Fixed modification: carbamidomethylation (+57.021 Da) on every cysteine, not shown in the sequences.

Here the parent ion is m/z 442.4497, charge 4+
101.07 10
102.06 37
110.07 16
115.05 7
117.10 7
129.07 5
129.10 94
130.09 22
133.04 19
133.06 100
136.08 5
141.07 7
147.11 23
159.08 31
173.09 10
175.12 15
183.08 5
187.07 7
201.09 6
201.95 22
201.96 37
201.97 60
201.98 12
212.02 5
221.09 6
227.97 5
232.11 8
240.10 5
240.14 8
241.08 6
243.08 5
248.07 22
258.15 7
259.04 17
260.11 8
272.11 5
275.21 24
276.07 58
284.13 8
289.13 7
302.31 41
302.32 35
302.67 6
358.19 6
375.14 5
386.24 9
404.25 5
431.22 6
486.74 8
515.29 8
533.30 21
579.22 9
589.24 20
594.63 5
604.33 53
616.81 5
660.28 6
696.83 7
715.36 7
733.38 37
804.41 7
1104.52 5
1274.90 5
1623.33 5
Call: DCVCKGGEGAEAEEKK [0.99]
Calculated mass: 1765.7611 Da | Mass error: +4.9 ppm | Share of listed intensity explained: 46% | Cleavages seen: 12 of 15 | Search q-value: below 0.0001 | Order not shown by the fragments: D1-C2, G6-E8
Ions assigned: 129.10 y1-H2O; 276.07 b2; 604.33 y5; 102.06 Imm-E; 733.38 y6; 275.21 y2; 147.11 y1; 248.07 a2; 130.09 y1-NH3; 533.30 y4; 133.04 Imm-C(cam); 386.24 y3-H2O; 515.29 y4-H2O; 486.74 y9-H2O 2+; 258.15 y4-H2O 2+; 715.36 y6-H2O; 696.83 y13 2+; 804.41 y7; 358.19 y6-H2O 2+; 431.22 y8 2+; 302.67 y5 2+; 1104.52 y11; 404.25 y3; 616.81 y12 2+; 375.14 b3

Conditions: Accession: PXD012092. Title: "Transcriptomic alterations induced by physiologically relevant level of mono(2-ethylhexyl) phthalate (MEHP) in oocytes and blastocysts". The sample was taken from Bos taurus. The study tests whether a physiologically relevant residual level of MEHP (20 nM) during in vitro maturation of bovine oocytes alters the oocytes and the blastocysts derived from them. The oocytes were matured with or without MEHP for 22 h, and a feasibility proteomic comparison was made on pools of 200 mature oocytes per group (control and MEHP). Sample conditions: material: in vitro matured oocytes (pool of 200). Proteolytic enzyme: trypsin. The mass spectrometer was Q Exactive.